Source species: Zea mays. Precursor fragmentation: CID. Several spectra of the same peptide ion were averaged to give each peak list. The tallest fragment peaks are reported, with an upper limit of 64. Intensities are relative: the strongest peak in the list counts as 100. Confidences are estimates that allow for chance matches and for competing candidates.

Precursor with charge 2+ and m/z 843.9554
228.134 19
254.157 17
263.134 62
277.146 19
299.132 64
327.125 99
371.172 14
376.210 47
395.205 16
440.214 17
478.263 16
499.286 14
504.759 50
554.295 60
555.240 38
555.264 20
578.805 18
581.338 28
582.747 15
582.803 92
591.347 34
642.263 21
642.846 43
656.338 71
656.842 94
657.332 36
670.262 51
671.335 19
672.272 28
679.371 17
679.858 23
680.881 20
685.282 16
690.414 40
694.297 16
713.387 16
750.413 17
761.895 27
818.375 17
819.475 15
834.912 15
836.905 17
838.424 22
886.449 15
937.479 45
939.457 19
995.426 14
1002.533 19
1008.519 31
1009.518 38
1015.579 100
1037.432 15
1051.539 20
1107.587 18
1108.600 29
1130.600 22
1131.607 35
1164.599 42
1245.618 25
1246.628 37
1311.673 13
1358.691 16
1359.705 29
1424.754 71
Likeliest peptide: RPVLDPC[Carbamidomethyl]VAVGFLPF, almost certain
Theoretical neutral mass: 1685.8963 Da; Backbone bonds with an ion: 10 of 14; Order taken from the database: R1-P2, V3-D5, P14-F15
Annotation:
228.13 → internal AVG
254.16 → b2
263.13 → y2
376.21 → y3
504.76 → b9^2
554.30 → b10^2
581.34 → b5
582.80 → b11^2
656.34 → b12^2
656.84 → b12^2 13C
679.37 → y6
750.41 → y7
838.42 → b7
937.48 → b8
1008.52 → b9
1009.52 → y9
1107.59 → b10
1164.60 → b11
1311.67 → b12
1424.75 → b13